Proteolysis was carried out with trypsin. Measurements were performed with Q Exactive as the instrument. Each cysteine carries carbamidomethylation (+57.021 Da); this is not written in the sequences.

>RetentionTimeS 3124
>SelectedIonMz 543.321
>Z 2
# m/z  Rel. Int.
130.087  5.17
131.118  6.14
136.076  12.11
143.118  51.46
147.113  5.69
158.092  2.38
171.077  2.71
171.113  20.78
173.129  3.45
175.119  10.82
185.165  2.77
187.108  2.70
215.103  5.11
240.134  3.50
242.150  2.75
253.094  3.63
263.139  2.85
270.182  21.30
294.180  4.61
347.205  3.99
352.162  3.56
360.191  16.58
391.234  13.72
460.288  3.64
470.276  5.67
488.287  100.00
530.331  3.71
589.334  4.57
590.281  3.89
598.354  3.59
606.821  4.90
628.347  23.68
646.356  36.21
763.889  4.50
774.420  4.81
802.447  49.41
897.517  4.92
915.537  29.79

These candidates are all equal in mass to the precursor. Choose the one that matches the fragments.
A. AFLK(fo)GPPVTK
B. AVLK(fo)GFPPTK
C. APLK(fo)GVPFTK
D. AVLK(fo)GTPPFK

Answer: D

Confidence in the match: 0.90
Peak labels:
y1-NH3	130.09
a2	143.12
y1	147.11
b2	171.11
LK(fo) internal	270.18
y2	294.18
y3	391.23
y4-H2O	470.28
y4	488.29
y5	589.33
b6	598.35
y6-H2O	628.35
y6	646.36
y7	802.45
y8-H2O	897.52
y8	915.54